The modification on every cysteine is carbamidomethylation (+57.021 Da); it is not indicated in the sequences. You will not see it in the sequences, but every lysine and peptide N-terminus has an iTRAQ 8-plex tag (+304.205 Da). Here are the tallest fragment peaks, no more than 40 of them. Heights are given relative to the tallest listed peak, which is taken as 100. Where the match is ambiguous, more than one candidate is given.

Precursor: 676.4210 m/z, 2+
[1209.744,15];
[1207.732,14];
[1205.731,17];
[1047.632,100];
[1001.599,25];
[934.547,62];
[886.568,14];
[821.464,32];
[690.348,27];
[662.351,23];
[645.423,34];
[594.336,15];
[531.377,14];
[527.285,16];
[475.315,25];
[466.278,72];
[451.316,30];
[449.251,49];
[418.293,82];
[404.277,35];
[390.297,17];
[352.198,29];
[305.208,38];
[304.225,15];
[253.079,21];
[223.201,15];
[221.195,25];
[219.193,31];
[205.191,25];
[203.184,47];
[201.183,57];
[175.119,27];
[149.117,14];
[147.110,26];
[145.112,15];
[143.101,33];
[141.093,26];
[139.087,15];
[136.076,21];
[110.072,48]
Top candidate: LLNIQPPPR (very strong)
Elemental formula: C55[13C]7H106N17[15N]O15
Calculated mass: 1350.8290 Da
Precursor error: -1.2 ppm
Cleavages seen: 6 of 8
Measured neutral mass: 1350.827 Da
Residues the ladder does not order: none
Peak identities: [(175.119, "y1"), (352.198, "y3-NH3"), (418.293, "b1"), (449.251, "y4-NH3"), (466.278, "y4"), (531.377, "b2"), (594.336, "y5"), (645.423, "b3"), (821.464, "y7"), (886.568, "b5"), (934.547, "y8")]

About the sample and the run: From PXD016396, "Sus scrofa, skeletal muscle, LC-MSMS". The sample analysed here came from Sus scrofa domesticus. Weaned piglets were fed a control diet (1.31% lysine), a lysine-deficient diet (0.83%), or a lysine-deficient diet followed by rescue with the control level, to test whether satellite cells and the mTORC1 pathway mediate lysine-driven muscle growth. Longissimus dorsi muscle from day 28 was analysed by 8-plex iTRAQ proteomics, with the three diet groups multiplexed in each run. Experimental condition: run type: fraction series; strain: Duroc x Landrace x Large White crossbred; material: longissimus dorsi skeletal muscle; multiplexed diets: control (1.31% lysine), lysine deficiency (0.83% lysine), lysine rescue, pooled reference; fraction: 14. The digesting enzyme was trypsin. Setup: Orbitrap Fusion, HCD.